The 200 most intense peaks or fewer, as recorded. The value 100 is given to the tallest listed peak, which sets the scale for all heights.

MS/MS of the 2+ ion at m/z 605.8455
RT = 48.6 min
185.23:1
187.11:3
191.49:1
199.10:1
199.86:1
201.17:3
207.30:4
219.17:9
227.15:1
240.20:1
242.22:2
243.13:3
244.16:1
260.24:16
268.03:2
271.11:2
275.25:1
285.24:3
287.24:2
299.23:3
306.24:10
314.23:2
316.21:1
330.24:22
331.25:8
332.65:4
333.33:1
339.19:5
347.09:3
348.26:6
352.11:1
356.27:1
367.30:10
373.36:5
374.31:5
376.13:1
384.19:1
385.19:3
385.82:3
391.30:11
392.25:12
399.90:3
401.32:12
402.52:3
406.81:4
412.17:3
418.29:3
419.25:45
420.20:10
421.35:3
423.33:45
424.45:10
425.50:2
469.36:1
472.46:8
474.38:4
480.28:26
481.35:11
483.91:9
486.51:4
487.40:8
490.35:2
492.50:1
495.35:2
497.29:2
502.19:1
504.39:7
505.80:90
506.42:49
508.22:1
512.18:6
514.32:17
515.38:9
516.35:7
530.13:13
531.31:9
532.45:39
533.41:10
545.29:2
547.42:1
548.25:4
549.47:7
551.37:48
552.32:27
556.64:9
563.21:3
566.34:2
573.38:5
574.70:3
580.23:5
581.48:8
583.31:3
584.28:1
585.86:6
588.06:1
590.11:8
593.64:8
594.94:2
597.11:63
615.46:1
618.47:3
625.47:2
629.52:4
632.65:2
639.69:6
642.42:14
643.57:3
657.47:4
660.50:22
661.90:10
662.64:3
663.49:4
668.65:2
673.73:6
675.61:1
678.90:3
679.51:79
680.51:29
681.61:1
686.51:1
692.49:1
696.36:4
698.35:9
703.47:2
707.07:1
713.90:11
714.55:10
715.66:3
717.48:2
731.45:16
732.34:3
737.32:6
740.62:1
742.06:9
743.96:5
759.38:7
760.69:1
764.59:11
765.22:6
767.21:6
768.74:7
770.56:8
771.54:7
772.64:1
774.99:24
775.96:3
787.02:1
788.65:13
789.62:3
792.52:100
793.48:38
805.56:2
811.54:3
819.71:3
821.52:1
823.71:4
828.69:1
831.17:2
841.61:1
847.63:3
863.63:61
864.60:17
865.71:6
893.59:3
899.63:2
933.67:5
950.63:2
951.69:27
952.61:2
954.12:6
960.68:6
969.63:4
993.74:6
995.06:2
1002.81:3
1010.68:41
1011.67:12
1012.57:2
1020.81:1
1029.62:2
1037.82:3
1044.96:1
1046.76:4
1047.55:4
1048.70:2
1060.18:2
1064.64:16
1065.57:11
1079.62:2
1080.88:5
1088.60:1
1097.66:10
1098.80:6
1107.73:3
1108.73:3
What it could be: {"LSFALQAGYIK": "99%"}
Formula: C58H91N13O15
Precursor error: +0.6 ppm
Matched intensity: 59%
Bond coverage: 10 of 10
Organism: Acanthamoeba castellanii
Fragment annotation:
ion	m/z
y2	260.24
y3	423.33
y4	480.28
y5	551.37
y6	679.51
y7	792.52
y8	863.63
y9	1010.68
y9^2	505.80
y10	1097.66
b2	201.17
b3	348.26
b4	419.25
b5	532.45
b6	660.50
b7	731.45
b9	951.69
b10	1064.64
b3-H2O	330.24
b4-H2O	401.32
b5-H2O	514.32
b6-H2O	642.42
b8-H2O	770.56
a4	391.30
precursor-H2O^2	597.11
b4-H2O M+1	402.52
b4 M+1	420.20
y3 M+1	424.45
y4 M+1	481.35
b5 M+1	533.41
b6-H2O M+1	643.57
y6 M+1	680.51
b7 M+1	732.34
y7 M+1	793.48
y8 M+1	864.60
b9 M+1	952.61
y9 M+1	1011.67
b10 M+1	1065.57
y10 M+1	1098.80

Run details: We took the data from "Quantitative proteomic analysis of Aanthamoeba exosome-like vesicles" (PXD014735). The biological material was derived from Acanthamoeba castellanii. The study characterises extracellular vesicles released by the free-living amoeba Acanthamoeba castellanii and tests their effects on host cells. Vesicles purified from culture supernatant were profiled by label-free LC-MS/MS proteomics in a single run. Sample details: strain: ATCC 30010; material: extracellular vesicles from culture supernatant; medium: PYG medium (proteose peptone yeast extract glucose); extract: exosome-like vesicle protein, trypsin digest, desalted. Protease: trypsin. Fragment spectra were generated by CID and measured on LTQ Orbitrap. Fragments were measured at unit resolution, so match them within 0.5 m/z.